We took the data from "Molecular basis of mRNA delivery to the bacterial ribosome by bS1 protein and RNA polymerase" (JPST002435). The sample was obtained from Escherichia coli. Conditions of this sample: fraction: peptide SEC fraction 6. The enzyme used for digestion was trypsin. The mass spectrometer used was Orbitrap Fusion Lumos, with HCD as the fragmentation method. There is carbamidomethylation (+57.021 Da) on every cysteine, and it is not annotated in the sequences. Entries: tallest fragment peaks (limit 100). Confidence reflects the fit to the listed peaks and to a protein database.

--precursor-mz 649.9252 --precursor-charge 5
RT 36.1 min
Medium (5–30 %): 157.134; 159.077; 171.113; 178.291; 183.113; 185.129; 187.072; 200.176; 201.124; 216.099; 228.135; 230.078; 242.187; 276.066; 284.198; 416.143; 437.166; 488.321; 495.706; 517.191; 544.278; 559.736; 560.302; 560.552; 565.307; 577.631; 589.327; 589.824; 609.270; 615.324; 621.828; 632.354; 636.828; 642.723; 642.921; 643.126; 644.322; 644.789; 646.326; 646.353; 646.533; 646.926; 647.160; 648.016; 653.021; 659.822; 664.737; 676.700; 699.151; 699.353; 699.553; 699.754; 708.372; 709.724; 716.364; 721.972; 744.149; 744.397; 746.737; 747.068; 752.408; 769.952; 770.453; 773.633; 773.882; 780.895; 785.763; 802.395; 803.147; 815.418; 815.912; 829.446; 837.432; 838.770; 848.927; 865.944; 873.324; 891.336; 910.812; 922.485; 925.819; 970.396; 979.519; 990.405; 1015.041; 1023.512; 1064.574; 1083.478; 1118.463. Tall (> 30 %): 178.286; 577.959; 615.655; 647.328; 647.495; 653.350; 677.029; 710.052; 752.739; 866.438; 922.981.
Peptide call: DANDTGSTEVQVALLTAQIN[Deamidated]HLQGHFAEHK
Confidence in the match: about even
Other candidates: DANDTGSTEVQVALLTAQINHLQ[Deamidated]GHFAEHK (less likely)
The site of the modification is ambiguous.
Marked peaks, taking the likeliest candidate: 159.077 = a2; 187.072 = b2; 284.198 = int(VAL); 416.143 = b4; 517.191 = b5; 544.278 = y14^3+; 577.959 = y15^3+; 615.655 = y16^3+; 646.326 = precursor-H2O^5+; 653.350 = y17^3+; 659.822 = y11^2+; 677.029 = y18^3+; 710.052 = y19^3+; 716.364 = y12^2+; 752.739 = y20^3+; 785.763 = y21^3+; 815.912 = y14^2+; 866.438 = y15^2+; 873.324 = b9-H2O; 891.336 = b9; 922.981 = y16^2+; 979.519 = y17^2+; 990.405 = b10; 1015.041 = y18^2+; 1064.574 = y19^2+; 1118.463 = b11